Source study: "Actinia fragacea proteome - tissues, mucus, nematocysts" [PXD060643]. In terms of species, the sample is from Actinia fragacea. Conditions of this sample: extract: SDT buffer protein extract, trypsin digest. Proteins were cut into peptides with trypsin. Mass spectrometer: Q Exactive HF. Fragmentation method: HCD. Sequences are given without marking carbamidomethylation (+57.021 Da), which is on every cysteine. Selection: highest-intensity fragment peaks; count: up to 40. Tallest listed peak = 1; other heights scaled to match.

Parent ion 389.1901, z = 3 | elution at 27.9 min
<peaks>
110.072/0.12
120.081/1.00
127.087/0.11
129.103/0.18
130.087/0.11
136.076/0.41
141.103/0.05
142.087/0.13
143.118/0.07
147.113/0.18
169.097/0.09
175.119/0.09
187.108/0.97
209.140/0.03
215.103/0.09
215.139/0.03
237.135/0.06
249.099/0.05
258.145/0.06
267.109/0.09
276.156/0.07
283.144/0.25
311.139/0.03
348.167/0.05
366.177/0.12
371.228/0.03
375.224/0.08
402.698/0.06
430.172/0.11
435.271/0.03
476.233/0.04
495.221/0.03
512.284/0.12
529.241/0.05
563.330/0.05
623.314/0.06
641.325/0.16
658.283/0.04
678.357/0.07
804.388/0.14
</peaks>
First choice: DVFYEHVEK
Match probability: 99%
Other candidates: none close
PTMs: none
Chemical formula: C54H76N12O17
Monoisotopic mass: 1164.5451 Da
Precursor error: +2.9 ppm
Share of listed intensity explained: 85%
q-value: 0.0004
Precursor neutral mass: 1164.548 Da
Assigned peaks: immonium H (110.072), immonium F (120.081), y1-H2O (129.103), y1-NH3 (130.087), immonium Y (136.076), y1 (147.113), a2 (187.108), internal-HV-CO (209.140), b2 (215.103), internal-HV (237.135), internal-EH-H2O (249.099), y2-H2O (258.145), internal-EH (267.109), y2 (276.156), internal-FY-CO (283.144), internal-FY (311.139), internal-EHV-H2O (348.167), internal-EHV (366.177), y3 (375.224), y6²⁺ (402.698), internal-YEH (430.172), y7²⁺ (476.233), internal-EHVE (495.221), y4 (512.284), internal-YEHV (529.241), y5-H2O (623.314), y5 (641.325), y6 (804.388)